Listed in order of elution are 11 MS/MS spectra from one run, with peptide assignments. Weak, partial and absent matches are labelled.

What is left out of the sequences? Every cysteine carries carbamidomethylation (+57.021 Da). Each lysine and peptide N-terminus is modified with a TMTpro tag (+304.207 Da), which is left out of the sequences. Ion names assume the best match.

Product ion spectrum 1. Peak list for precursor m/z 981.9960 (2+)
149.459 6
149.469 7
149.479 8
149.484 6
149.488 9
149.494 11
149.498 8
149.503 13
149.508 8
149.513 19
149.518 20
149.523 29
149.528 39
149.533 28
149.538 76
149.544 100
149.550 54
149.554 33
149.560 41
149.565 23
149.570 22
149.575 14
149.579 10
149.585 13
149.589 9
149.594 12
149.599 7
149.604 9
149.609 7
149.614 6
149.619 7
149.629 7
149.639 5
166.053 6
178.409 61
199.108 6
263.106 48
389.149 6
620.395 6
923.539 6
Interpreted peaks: 166.05 [y1 +M[Oxidation]] | 263.11 [y2 +P] | 620.40 [b3 +TTI] | 923.54 [b6 +TTT] | 199.11 [y2-64] | 389.15 [y4-18]
Candidate peptides:
- TTITTTTTSSSGLGSPM[Oxidation], medium

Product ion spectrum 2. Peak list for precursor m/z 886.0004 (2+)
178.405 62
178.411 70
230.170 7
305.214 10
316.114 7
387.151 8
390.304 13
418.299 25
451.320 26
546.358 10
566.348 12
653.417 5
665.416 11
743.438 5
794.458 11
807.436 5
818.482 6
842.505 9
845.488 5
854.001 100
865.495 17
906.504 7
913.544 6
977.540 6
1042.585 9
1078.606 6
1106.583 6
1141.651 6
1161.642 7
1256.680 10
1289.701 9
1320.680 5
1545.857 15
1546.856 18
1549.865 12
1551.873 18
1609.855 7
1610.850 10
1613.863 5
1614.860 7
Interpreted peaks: 451.32 [y1 +K] | 566.35 [y2 +D] | 665.42 [y3 +V] | 794.46 [y4 +E] | 865.50 [y5 +A] | 1078.61 [y7 +NV] | 418.30 [b1 +I] | 546.36 [b2 +Q] | 807.44 [b4 +M[Oxidation]N] | 906.50 [b5 +V] | 977.54 [b6 +A] | 1106.58 [b7 +E] | 1320.68 [b9 +VD] | 1161.64 [y8-64] | 1289.70 [y9-64] | 743.44 [b4-64] | 842.51 [b5-64] | 913.54 [b6-64] | 1042.59 [b7-64] | 1141.65 [b8-64] | 1256.68 [b9-64] | 390.30 [a1] | 854.00 [prec-64(2+)] | 305.21 [tag ion]
Candidate peptides:
- IQM[Oxidation]NVAEVDK, high
Modified residues: oxidation on M3
Explained intensity: 56%
Bond coverage: 9 of 9
Protein match: Small ribosomal subunit protein eS21 (RPS21, P63220)

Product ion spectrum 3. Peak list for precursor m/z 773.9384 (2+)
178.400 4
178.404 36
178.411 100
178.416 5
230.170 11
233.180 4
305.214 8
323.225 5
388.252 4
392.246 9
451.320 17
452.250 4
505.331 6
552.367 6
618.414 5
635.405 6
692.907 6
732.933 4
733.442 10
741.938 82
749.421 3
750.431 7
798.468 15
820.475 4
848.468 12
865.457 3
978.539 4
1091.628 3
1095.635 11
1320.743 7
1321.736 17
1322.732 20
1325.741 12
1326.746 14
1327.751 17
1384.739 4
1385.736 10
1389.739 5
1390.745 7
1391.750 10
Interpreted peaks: 451.32 [y1 +K] | 552.37 [y2 +T] | 392.25 [b1 +S] | 505.33 [b2 +L] | 618.41 [b3 +L] | 733.44 [b4 +D] | 848.47 [b5 +D] | 635.41 [y3-64] | 750.43 [y4-64] | 865.46 [y5-64] | 978.54 [y6-64] | 1091.63 [y7-64] | 820.48 [a5] | 741.94 [prec-64(2+)] | 305.21 [tag ion]
Candidate peptides:
- SLLDDM[Oxidation]TK, fairly high
Modified residues: oxidation on M6
Explained intensity: 35%
Bond coverage: 7 of 7
Protein match: Zyxin (ZYX, Q15942)

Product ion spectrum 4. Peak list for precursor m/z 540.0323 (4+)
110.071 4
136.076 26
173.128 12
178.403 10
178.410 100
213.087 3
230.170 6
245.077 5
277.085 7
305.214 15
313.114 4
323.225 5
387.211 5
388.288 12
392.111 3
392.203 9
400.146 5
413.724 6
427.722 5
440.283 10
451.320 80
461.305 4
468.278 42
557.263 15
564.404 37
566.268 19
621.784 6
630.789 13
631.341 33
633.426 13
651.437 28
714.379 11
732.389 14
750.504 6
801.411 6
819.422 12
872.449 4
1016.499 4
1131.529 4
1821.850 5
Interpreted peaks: 451.32 [y1 +K] | 564.40 [y2 +L] | 651.44 [y3 +S] | 750.50 [y4 +V] | 468.28 [b1 +Y] | 631.34 [b2 +Y] | 732.39 [b3 +T] | 819.42 [b4 +S] | 1131.53 [b8] | 633.43 [y3-18] | 714.38 [b3-18] | 801.41 [b4-18] | 872.45 [b5-18] | 1016.50 [b7-18] | 440.28 [a1] | 277.09 [int. EM[Oxidation]] | 313.11 [int. ASGD[Dehydrated]] | 136.08 [Y immonium] | 305.21 [tag ion]
Candidate peptides:
- YYTSASGD[Dehydrated]EM[Oxidation]VSLK, low
- YYTSAS[Dehydrated]GDEM[Oxidation]VSLK, very low
Protein match: Heat shock protein HSP 90-alpha (HSP90AA1, P07900)

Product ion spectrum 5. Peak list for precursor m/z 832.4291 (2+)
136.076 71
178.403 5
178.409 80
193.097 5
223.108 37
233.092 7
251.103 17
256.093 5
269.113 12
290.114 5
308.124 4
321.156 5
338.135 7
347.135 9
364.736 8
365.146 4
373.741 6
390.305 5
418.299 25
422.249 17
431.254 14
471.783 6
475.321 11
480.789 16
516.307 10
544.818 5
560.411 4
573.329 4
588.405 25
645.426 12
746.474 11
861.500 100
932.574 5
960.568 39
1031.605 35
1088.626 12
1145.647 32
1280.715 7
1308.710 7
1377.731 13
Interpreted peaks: 269.11 [y2 +YS] | 418.30 [b1 +I] | 475.32 [b2 +G] | 588.41 [b3 +L] | 645.43 [b4 +G] | 746.47 [b5 +T] | 861.50 [b6 +D] | 960.57 [b7 +V] | 1031.61 [b8 +A] | 1088.63 [b9 +G] | 1145.65 [b10 +G] | 1308.71 [b11 +Y] | 251.10 [y2-18] | 338.14 [y3-18] | 1377.73 [b12-18] | 390.31 [a1] | 560.41 [a3] | 932.57 [a7] | 1280.72 [a11] | 290.11 [int. GYS-18] | 308.12 [int. GYS] | 365.15 [int. GGYS] | 136.08 [Y immonium]
Candidate peptides:
- IGLGTDVAGGYSYS, high
Modified residues: only the fixed ones
Explained intensity: 66%
Bond coverage: 12 of 13
Protein match: Guanine deaminase (GDA, Q9Y2T3)

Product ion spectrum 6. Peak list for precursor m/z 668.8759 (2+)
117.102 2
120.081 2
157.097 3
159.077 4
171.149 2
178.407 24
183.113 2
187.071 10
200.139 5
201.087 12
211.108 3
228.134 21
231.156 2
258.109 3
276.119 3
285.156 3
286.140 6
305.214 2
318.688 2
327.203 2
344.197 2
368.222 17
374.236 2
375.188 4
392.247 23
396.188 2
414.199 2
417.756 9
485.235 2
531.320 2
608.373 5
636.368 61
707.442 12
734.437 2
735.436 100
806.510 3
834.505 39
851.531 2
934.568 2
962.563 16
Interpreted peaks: 276.12 [y3 +GEA] | 375.19 [y4 +V] | 392.25 [b1 +S] | 636.37 [b3 +PF] | 735.44 [b4 +V] | 834.51 [b5 +V] | 962.56 [b6 +Q] | 201.09 [y2-18] | 258.11 [y3-18] | 485.24 [y5-18] | 608.37 [a3] | 707.44 [a4] | 806.51 [a5] | 934.57 [a6] | 157.10 [int. VG] | 159.08 [int. GE-28] | 187.07 [int. GE] | 200.14 [int. VQ-28] | 228.13 [int. VQ] | 285.16 [int. QVG] | 286.14 [int. VGE] | 327.20 [int. VVQ] | 344.20 [int. PFV] | 414.20 [int. QVGE] | 120.08 [F immonium] | 305.21 [tag ion]
Candidate peptides:
- SPFVVQVGEA, high
Modified residues: only the fixed ones
Explained intensity: 83%
Bond coverage: 6 of 9
Protein match: Filamin-B (FLNB, O75369)

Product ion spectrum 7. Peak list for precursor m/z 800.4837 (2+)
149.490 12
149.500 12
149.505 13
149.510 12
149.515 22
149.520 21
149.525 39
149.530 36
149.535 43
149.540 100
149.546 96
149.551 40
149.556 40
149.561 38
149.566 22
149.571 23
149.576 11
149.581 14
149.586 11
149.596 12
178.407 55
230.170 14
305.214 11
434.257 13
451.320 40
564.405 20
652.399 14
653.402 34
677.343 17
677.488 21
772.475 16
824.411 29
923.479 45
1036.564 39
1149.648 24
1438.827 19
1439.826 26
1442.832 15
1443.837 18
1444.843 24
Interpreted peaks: 451.32 [y1 +K] | 564.41 [y2 +I] | 677.49 [y3 +L] | 434.26 [b1 +E] | 677.34 [b3 +NE] | 824.41 [b4 +F] | 923.48 [b5 +V] | 1036.56 [b6 +L] | 1149.65 [b7 +I] | 305.21 [tag ion]
Candidate peptides:
- ENEFVLIK, high
Modified residues: only the fixed ones
Explained intensity: 23%
Bond coverage: 6 of 7

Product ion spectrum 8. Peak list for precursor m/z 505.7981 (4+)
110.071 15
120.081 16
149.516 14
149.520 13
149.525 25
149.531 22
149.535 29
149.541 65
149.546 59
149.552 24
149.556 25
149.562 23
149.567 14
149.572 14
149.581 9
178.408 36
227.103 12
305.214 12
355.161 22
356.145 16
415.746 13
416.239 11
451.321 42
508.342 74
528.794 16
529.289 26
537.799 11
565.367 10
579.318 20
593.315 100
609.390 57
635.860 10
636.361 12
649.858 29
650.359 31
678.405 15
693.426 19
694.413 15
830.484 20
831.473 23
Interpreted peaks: 451.32 [y1 +K] | 508.34 [y2 +G] | 609.39 [y3 +T] | 693.43 [b3 +QLF] | 830.48 [b4 +H] | 415.75 [b4(2+)] | 528.79 [b6(2+) +PE] | 593.32 [b7(2+) +Q[Deamidated]] | 649.86 [b8(2+) +L] | 356.15 [int. PEQ[Deamidated]] | 110.07 [H immonium] | 120.08 [F immonium] | 305.21 [tag ion] | 650.36 [b8(2+) 13C]
Candidate peptides:
- QLFHPEQ[Deamidated]LITGK, low
- Q[Deamidated]LFHPEQLITGK, low
- Q[Deamidated]IFHPEQLITGK, very low

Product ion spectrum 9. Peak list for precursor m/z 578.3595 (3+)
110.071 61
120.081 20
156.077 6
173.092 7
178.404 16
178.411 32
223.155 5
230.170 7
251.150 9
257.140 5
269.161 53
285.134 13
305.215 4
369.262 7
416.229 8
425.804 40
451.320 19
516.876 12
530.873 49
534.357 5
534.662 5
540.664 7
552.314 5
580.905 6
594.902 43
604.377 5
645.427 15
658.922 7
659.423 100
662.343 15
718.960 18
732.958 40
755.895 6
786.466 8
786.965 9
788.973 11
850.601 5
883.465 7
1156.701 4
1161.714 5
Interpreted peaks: 269.16 [y2 +HL] | 416.23 [y3 +F] | 883.47 [y7] | 369.26 [b1(2+) +K] | 850.60 [b2 +L] | 425.80 [b2(2+)] | 530.87 [b4(2+) +PI] | 594.90 [b5(2+) +Q] | 659.42 [b6(2+) +E] | 732.96 [b7(2+) +F] | 251.15 [y2-18] | 257.14 [int. FH-28] | 285.13 [int. FH] | 110.07 [H immonium] | 120.08 [F immonium] | 305.22 [tag ion]
Candidate peptides:
- KLPIQEFHL, high
Modified residues: only the fixed ones
Explained intensity: 66%
Bond coverage: 6 of 8
Protein match: Flap endonuclease 1 (FEN1, P39748)

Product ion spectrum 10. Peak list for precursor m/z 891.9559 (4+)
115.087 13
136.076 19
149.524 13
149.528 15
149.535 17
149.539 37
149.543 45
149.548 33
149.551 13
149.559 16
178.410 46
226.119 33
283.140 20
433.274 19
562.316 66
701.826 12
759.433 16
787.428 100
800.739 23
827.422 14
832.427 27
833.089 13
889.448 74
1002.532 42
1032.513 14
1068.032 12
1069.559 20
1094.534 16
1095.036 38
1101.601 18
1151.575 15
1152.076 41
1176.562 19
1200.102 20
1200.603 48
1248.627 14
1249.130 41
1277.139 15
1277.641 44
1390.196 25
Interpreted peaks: 832.43 [y10] | 889.45 [y11 +G] | 1002.53 [y12 +I] | 1101.60 [y13 +V] | 1151.58 [y25(2+)] | 1200.10 [y26(2+) +P] | 1248.63 [y27(2+) +P] | 1277.14 [y28(2+) +G] | 433.27 [b1 +Q] | 562.32 [b2 +E] | 787.43 [b4 +PQ] | 1069.56 [b7 +PQG] | 1094.53 [y24-17(2+)] | 759.43 [a4] | 226.12 [int. PQ] | 283.14 [int. PQG] | 136.08 [Y immonium] | 1095.04 [y24-17(2+) 13C] | 1152.08 [y25(2+) 13C] | 1200.60 [y26(2+) 13C] | 1277.64 [y28(2+) 13C]
Candidate peptides:
- QEPQPQGPPPAAGAVASYDYLVIGGGSGGLASAR + a sodium ion in place of a proton (+21.982 Da) (site open), low

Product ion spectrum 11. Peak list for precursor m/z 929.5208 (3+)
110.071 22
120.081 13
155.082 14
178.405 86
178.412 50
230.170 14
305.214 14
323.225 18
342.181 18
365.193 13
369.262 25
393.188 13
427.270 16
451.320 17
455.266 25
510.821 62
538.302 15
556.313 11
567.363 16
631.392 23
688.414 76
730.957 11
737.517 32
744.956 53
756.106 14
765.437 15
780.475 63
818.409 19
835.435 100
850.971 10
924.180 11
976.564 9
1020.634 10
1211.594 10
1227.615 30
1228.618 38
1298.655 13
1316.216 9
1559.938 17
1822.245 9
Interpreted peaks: 835.44 [y7] | 1227.62 [y11] | 1298.66 [y12 +A] | 737.52 [b1 +K] | 369.26 [b1(2+)] | 1020.63 [b4 +PAD] | 510.82 [b4(2+)] | 567.36 [b5(2+) +L] | 631.39 [b6(2+) +Q] | 688.41 [b7(2+) +N] | 744.96 [b8(2+) +L] | 1559.94 [b9 +A] | 780.48 [b9(2+)] | 976.56 [b13(2+)] | 818.41 [y7-17] | 155.08 [int. PG] | 342.18 [int. PPF] | 393.19 [int. PGTH] | 455.27 [int. PPFI] | 556.31 [int. PPFIT] | 110.07 [H immonium] | 120.08 [F immonium] | 305.21 [tag ion] | 1228.62 [y11 13C]
Candidate peptides:
- KPADLQNLAPGTHPPFITFN, fairly high
Modified residues: only the fixed ones
Explained intensity: 69%
Bond coverage: 8 of 19
Protein match: Chloride intracellular channel protein 4 (CLIC4, Q9Y696)

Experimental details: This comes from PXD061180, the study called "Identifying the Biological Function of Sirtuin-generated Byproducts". Sample source (organism): Homo sapiens. Digestion enzyme: trypsin. Instrument and fragmentation method: Orbitrap Fusion Lumos, HCD.